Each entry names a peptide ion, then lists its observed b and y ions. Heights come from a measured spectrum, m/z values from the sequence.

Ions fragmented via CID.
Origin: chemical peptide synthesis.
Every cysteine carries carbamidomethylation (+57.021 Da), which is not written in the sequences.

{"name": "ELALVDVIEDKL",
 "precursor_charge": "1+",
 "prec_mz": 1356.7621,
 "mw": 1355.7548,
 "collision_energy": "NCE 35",
 "msms": [[740.42, 100, "b7"], [641.35, 93, "b6"], [716.42, 73, "y6"], [831.45, 59, "y7"], [853.50, 59, "b8"], [1097.57, 57, "b10"], [1225.67, 49, "b11"], [617.35, 44, "y5"], [982.55, 35, "b9"], [1114.64, 33, "y10"], [1043.60, 27, "y9"], [930.51, 24, "y8"], [526.32, 23, "b5"], [1227.72, 17, "y11"], [427.26, 12, "b4"], [504.27, 9, "y4"]]}

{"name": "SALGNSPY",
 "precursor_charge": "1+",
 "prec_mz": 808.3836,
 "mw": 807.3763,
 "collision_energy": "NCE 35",
 "msms": [[650.31, 100, "y6"], [530.26, 86, "b6"], [279.13, 20, "y2"], [366.17, 12, "y3"], [443.22, 11, "b5"], [537.23, 11, "y5"], [627.31, 6, "b7"], [272.16, 2, "b3"], [329.18, 2, "b4"], [480.21, 2, "y4"]]}

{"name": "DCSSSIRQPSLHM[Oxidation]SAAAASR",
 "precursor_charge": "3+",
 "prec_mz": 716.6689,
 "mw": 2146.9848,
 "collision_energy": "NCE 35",
 "msms": [[684.82, 100, "b12++"], [633.33, 34, "y7"], [936.97, 32, "y18++"], [780.37, 21, "y8"], [1231.57, 19, "b11"], [459.22, 15, "y9++"], [749.88, 15, "y14++"], [806.35, 15, "b7"], [893.45, 15, "y17++"], [607.80, 13, "y12++"], [671.83, 13, "y13++"], [849.94, 13, "y16++"], [917.43, 13, "y9"], [475.26, 11, "y5"], [546.30, 11, "y6"], [934.40, 11, "b8"], [650.24, 9, "b6"], [758.34, 9, "b13++"], [801.85, 9, "b14++"], [837.37, 9, "b15++"], [616.29, 6, "b11++"], [908.41, 6, "b17++"], [987.44, 6, "b19++"], [276.06, 4, "b2"], [404.23, 4, "y4"], [450.13, 4, "b4"], [515.76, 4, "y10++"], [872.89, 4, "b16++"], [943.93, 4, "b18++"], [1118.49, 4, "b10"], [516.23, 2, "b9++"]]}

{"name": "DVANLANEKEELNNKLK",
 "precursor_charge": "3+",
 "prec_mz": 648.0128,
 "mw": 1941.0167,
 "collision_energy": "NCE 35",
 "msms": [[864.47, 100, "y15++"], [828.95, 31, "y14++"], [715.39, 30, "y12++"], [771.93, 8, "y13++"], [679.87, 6, "y11++"], [215.10, 4, "b2"], [513.27, 4, "b5"], [616.38, 2, "y5"], [729.46, 2, "y6"], [898.46, 2, "b16++"], [286.14, 1, "b3"], [400.18, 1, "b4"], [429.76, 1, "y7++"], [558.32, 1, "y9++"]]}

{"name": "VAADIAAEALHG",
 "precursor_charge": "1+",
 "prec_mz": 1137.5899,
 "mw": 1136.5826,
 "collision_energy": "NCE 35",
 "msms": [[1062.56, 100, "b11"], [812.41, 53, "b9"], [925.50, 27, "b10"], [741.38, 20, "b8"], [781.42, 18, "y8"], [668.34, 10, "y7"], [967.48, 8, "y10"], [597.30, 6, "y6"], [397.22, 5, "y4"], [541.30, 4, "b6"], [612.34, 4, "b7"], [896.45, 4, "y9"], [526.26, 3, "y5"], [470.26, 2, "b5"], [1038.52, 1, "y11"]]}

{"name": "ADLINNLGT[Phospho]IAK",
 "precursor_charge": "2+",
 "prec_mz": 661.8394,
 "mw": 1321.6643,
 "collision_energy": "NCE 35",
 "msms": [[910.44, 100, "y8"], [569.27, 74, "y5"], [568.81, 49, "y10++"], [796.40, 40, "y7"], [300.16, 30, "b3"], [626.32, 25, "y11++"], [1023.52, 25, "y9"], [413.24, 23, "b4"], [641.33, 21, "b6"], [512.25, 20, "y4"], [682.35, 18, "y6"], [754.41, 16, "b7"], [527.28, 13, "b5"], [218.15, 11, "y2"], [331.23, 9, "y3"], [811.43, 9, "b8"], [1105.53, 6, "b10"], [1176.57, 6, "b11"], [455.72, 4, "y8++"], [1136.61, 4, "y10"], [341.68, 2, "y6++"], [398.70, 2, "y7++"], [992.44, 2, "b9"]]}

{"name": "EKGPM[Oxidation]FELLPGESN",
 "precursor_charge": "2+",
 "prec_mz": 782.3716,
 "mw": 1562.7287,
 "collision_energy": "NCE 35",
 "msms": [[503.21, 100, "y5"], [1061.53, 88, "b9"], [616.29, 19, "y6"], [716.34, 13, "b13++"], [672.83, 10, "b12++"], [948.45, 9, "b8"], [1344.65, 4, "b12"], [729.38, 3, "y7"], [1306.60, 3, "y12"], [706.32, 2, "b6"], [835.37, 2, "b7"], [858.42, 2, "y8"], [1005.49, 2, "y9"], [1158.59, 1, "b10"]]}

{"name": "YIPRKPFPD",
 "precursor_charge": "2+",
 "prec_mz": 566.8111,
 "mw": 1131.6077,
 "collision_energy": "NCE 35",
 "msms": [[428.74, 100, "y7++"], [856.47, 66, "y7"], [500.29, 28, "b8++"], [231.10, 19, "y2"], [902.52, 17, "b7"], [277.15, 7, "b2"], [658.40, 6, "b5"], [485.28, 4, "y8++"], [475.22, 3, "y4"], [530.31, 3, "b4"], [451.77, 2, "b7++"], [759.41, 2, "y6"], [378.17, 1, "y3"], [755.46, 1, "b6"], [999.58, 1, "b8"]]}

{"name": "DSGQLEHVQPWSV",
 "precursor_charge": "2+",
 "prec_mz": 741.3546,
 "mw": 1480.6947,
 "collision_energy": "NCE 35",
 "msms": [[994.46, 100, "b9"], [488.25, 55, "y4"], [682.82, 28, "b12++"], [639.30, 25, "b11++"], [683.84, 19, "y12++"], [1277.59, 6, "b11"], [630.27, 4, "b6"], [866.40, 4, "b8"], [616.31, 3, "y5"], [546.26, 2, "b10++"], [852.44, 2, "y7"], [981.48, 2, "y8"], [391.20, 1, "y3"], [1091.51, 1, "b10"], [1094.56, 1, "y9"]]}

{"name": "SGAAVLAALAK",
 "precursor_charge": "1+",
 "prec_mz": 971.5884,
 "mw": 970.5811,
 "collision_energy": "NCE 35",
 "msms": [[641.36, 100, "b8"], [754.45, 79, "b9"], [825.48, 62, "b10"], [570.32, 32, "b7"], [586.39, 24, "y6"], [473.31, 17, "y5"], [402.27, 14, "y4"], [499.29, 9, "b6"], [386.20, 8, "b5"], [756.50, 7, "y8"], [685.46, 4, "y7"], [331.23, 3, "y3"], [827.53, 3, "y9"], [884.56, 2, "y10"]]}

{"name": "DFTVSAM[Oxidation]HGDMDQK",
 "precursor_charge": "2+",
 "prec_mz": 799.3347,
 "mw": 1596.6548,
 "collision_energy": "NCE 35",
 "msms": [[1323.50, 100, "b12"], [1135.45, 55, "y10"], [693.29, 33, "y6"], [830.35, 33, "y7"], [1077.43, 31, "b10"], [521.24, 29, "y4"], [668.29, 29, "y12++"], [977.38, 29, "y8"], [741.82, 24, "y13++"], [275.17, 21, "y2"], [1048.42, 19, "y9"], [662.25, 17, "b12++"], [1208.47, 17, "b11"], [617.76, 14, "y11++"], [768.32, 14, "b7"], [1451.56, 14, "b13"], [463.22, 12, "b4"], [568.23, 12, "y10++"], [636.27, 12, "y5"], [726.28, 12, "b13++"], [364.15, 10, "b3"], [905.38, 10, "b8"], [390.20, 7, "y3"], [550.25, 7, "b5"], [962.40, 7, "b9"], [1234.52, 7, "y11"], [1335.57, 7, "y12"], [263.10, 5, "b2"]]}

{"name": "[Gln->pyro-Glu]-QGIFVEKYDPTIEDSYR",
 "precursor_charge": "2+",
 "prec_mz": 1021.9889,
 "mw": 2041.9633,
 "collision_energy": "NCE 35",
 "msms": [[980.47, 100, "y8"], [1063.51, 49, "b9"], [1258.56, 33, "y10"], [1095.50, 26, "y9"], [429.21, 12, "b4"], [1386.65, 12, "y11"], [948.48, 11, "b8"], [1515.70, 11, "y12"], [425.21, 9, "y3"], [528.28, 9, "b5"], [669.28, 7, "y5"], [1618.76, 7, "b14"], [693.83, 5, "y11++"], [540.24, 4, "y4"], [782.37, 4, "y6"], [758.35, 3, "y12++"], [807.89, 3, "y13++"], [881.42, 3, "y14++"], [883.42, 3, "y7"], [1374.69, 3, "b12"], [657.32, 2, "b6"], [1503.74, 2, "b13"], [1261.61, 1, "b11"], [1614.76, 1, "y13"]]}

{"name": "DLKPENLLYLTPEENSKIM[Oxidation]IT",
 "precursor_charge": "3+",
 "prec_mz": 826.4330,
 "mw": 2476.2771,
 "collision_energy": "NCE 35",
 "msms": [[1123.07, 100, "b19++"], [1049.56, 45, "b18++"], [1177.58, 32, "y10"], [589.29, 19, "y10++"], [650.86, 19, "b11++"], [993.01, 17, "b17++"], [1300.71, 15, "b11"], [1179.62, 13, "b20++"], [777.89, 10, "y13++"], [600.34, 7, "b10++"], [923.52, 7, "b8"], [1086.58, 7, "b9"], [1199.67, 7, "b10"], [639.82, 5, "y11++"], [696.36, 5, "y12++"], [1278.62, 5, "y11"], [380.18, 4, "y3"], [357.21, 3, "b3"], [493.27, 3, "y4"], [543.80, 3, "b9++"], [621.36, 3, "y5"], [708.40, 3, "y6"], [810.44, 3, "b7"], [928.97, 3, "b16++"], [951.48, 3, "y8"], [1061.04, 3, "y18++"], [462.26, 2, "b8++"], [697.35, 2, "b6"], [885.45, 2, "b15++"], [583.31, 1, "b5"], [763.91, 1, "b13++"], [1080.52, 1, "y9"]]}

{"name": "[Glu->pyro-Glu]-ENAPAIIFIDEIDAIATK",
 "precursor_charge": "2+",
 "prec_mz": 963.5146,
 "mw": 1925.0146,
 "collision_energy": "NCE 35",
 "msms": [[1235.65, 100, "y11"], [578.29, 53, "b6"], [691.38, 51, "b7"], [1348.74, 49, "y12"], [975.50, 42, "y9"], [465.21, 39, "b5"], [815.46, 39, "y15++"], [1607.83, 32, "b15"], [838.45, 24, "b8"], [1088.58, 20, "y10"], [951.53, 19, "b9"], [908.00, 18, "y17++"], [319.20, 16, "y3"], [618.35, 15, "y6"], [850.98, 14, "y16++"], [394.17, 12, "b4"], [860.47, 9, "y8"], [1308.68, 8, "b12"], [503.32, 7, "y5"], [1461.82, 7, "y13"], [432.28, 6, "y4"], [731.43, 6, "y7"], [1494.75, 5, "b14"], [1779.92, 5, "b17"], [766.93, 4, "y14++"], [1195.60, 4, "b11"], [1423.71, 4, "b13"], [1678.87, 4, "b16"], [488.25, 2, "y9++"], [297.12, 1, "b3"]]}